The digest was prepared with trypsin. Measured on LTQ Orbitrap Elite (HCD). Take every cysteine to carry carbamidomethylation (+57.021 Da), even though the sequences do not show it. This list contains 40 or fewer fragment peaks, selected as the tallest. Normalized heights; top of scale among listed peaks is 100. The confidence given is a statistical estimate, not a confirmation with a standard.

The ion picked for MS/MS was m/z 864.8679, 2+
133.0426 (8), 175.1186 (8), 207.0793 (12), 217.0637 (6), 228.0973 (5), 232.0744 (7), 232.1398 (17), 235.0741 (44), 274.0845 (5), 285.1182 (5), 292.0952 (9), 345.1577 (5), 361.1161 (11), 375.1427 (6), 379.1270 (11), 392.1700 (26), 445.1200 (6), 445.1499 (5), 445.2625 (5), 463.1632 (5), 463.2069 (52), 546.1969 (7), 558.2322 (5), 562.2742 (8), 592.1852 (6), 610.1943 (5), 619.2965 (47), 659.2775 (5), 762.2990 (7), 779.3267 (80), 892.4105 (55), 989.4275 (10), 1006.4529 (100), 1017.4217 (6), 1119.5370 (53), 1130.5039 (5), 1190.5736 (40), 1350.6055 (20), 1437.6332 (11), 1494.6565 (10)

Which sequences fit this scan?
M(ox)SGSCALNLCGVACGR [0.99]

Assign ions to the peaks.
y(1) 175.1186; y(2) 232.1398; y(3) 392.1700; y(4) 463.2069; y(5) 562.2742; y(6) 619.2965; y(7) 779.3267; y(8) 892.4105; y(9) 1006.4529; y(10) 1119.5370; y(11) 1190.5736; y(12) 1350.6055; y(13) 1437.6332; y(14) 1494.6565; b(2) 235.0741; b(3) 292.0952; b(4) 379.1270; b(6) 610.1943; y(3)-NH3 375.1427; y(7)-NH3 762.2990; y(9)-NH3 989.4275; b(2)-H2O 217.0637; b(3)-CH4SO 228.0973; b(3)-H2O 274.0845; b(4)-H2O 361.1161; b(6)-CH4SO 546.1969; b(6)-H2O 592.1852; b(7)-CH4SO 659.2775; a(2) 207.0793; internal CA 232.0744; internal CAL 345.1577; imm. C(cam) 133.0426

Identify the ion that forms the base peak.
At m/z 1006.4529: y(9), corresponding to the last 9 residues (NLCGVACGR), charge 1+.

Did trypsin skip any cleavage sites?
Count: 0.

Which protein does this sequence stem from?
Inositol-1-monophosphatase (LOC111012748, A0A6J1CM74, Momordica charantia), residues 229 to 244.